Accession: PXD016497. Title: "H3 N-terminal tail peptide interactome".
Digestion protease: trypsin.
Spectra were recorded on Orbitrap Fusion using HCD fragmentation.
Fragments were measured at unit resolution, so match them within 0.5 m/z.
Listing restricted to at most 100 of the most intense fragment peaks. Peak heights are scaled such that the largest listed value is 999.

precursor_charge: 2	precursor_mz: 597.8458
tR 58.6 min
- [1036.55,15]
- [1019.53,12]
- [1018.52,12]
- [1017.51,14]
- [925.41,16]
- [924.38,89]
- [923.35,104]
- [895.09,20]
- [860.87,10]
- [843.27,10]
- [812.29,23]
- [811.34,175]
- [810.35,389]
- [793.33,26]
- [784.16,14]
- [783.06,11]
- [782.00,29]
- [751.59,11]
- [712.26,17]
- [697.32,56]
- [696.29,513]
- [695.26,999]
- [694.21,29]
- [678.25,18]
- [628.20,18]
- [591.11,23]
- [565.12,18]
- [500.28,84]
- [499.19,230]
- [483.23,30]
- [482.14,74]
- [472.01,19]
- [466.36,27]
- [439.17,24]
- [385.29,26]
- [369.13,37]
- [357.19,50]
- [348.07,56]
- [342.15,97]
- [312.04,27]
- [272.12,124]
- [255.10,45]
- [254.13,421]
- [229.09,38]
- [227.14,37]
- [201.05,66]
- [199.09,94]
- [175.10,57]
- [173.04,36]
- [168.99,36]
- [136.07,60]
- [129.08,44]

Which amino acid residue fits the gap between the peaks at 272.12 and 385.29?
The residue matching the gap of 113.17 is leucine or isoleucine (L/I), residue mass 113.08.

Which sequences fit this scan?
ASLIDPVPQVR 99%

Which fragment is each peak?
y_1 = 175.10; y_4 = 499.19; y_6 = 695.26; y_6 2+ = 348.07; y_7 = 810.35; y_8 = 923.35; b_3 = 272.12; b_4 = 385.29; b_3-H2O = 254.13; a_4 = 357.19; y_7 isotope = 811.34